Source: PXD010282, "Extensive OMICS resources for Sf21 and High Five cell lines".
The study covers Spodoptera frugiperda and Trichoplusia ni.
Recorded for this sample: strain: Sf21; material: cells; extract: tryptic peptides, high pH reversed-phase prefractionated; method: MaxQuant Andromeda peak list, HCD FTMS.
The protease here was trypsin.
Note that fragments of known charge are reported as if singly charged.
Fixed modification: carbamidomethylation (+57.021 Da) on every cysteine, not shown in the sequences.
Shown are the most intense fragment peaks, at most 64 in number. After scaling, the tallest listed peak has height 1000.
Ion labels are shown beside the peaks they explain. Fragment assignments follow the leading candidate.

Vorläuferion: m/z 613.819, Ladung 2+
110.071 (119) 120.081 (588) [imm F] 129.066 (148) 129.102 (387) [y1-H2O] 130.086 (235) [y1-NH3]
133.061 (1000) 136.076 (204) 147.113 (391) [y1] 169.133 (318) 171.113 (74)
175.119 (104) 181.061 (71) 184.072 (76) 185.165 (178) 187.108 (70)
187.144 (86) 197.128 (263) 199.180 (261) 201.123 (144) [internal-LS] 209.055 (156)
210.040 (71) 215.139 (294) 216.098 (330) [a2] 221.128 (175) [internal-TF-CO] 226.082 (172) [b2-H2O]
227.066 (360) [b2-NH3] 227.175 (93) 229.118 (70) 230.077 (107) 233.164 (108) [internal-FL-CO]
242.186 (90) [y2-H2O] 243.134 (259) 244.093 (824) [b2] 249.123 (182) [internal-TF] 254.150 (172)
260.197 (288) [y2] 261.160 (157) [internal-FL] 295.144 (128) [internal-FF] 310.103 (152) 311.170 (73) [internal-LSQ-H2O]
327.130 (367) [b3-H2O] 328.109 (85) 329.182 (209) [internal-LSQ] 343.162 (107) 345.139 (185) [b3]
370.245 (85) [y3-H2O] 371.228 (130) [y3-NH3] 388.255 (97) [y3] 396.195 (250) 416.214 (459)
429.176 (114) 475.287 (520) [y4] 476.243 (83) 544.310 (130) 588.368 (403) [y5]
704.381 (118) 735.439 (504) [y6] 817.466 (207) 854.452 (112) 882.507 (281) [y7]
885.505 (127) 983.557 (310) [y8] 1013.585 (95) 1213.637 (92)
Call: DQTFFLSQIK (0.90)
Modifications: none; Calculated mass: 1225.6343 Da; Share of listed intensity explained: 55%; Backbone bonds with an ion: 8 of 9